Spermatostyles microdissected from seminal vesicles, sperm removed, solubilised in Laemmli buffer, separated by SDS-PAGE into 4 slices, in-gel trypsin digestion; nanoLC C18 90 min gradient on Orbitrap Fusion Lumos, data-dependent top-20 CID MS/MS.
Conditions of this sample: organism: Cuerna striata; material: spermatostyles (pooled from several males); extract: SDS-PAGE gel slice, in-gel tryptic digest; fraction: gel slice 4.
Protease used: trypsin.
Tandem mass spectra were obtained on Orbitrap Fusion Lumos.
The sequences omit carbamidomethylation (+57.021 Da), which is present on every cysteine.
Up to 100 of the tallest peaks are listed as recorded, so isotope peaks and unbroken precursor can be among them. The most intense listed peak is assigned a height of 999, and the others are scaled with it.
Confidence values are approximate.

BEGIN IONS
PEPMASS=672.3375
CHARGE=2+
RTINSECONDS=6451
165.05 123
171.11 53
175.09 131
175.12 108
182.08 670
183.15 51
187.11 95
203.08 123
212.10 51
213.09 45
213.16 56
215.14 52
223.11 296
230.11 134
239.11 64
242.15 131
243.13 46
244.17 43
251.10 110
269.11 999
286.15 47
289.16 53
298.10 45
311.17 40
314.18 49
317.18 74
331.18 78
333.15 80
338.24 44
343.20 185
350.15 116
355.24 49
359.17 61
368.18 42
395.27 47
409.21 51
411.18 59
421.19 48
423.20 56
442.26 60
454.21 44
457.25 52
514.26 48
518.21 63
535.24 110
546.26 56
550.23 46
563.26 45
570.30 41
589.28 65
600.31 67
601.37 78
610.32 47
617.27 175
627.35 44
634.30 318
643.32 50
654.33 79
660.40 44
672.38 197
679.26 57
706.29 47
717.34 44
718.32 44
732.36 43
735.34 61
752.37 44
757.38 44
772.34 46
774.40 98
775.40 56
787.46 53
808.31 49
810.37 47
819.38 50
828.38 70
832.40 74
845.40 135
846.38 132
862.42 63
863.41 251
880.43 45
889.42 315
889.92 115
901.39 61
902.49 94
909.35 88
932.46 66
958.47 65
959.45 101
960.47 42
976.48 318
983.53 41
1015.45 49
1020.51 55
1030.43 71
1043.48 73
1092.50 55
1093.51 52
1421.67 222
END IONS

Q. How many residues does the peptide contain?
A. A total of 12 residues.

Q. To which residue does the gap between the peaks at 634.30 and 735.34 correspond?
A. Subtraction gives 101.04, which matches the residue mass of threonine (T) (101.05).

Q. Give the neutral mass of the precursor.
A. Using (m/z − 1.00728) × 2, the mass is 1342.660 Da.

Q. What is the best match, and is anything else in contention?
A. AMFANVTQLVSY
Estimated confidence: 0.99

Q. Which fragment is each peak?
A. 269.11 = y2, 182.08 = y1, 976.48 = b9, 634.30 = b6, 863.41 = b8, 343.20 = TQL internal, 617.27 = b6-NH3, 845.40 = b8-H2O, 230.11 = TQ internal, 846.38 = b8-NH3, 242.15 = QL internal, 175.09 = a2, 203.08 = b2, 350.15 = b3, 535.24 = b5, 251.10 = y2-H2O, 959.45 = b9-NH3, 187.11 = VS internal, 333.15 = FAN internal, 958.47 = b9-H2O, 518.21 = b5-NH3, 735.34 = b7, 442.26 = VTQL internal, 213.16 = LV internal, 212.10 = TQ-H2O internal, 421.19 = b4, 718.32 = b7-NH3, 717.34 = b7-H2O, 368.18 = y3

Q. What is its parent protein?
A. Mitochondrial carrier protein (g.18897, A0A1B6FGU0, Cuerna arida), residues 45 to 56.

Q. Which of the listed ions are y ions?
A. y1, y2 and y3.

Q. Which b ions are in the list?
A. b2, b3, b4, b5, b6, b7, b8 and b9.

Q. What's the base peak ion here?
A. The peak at m/z 269.11 comes from y2, that is, the last 2 residues (SY), charge 1+.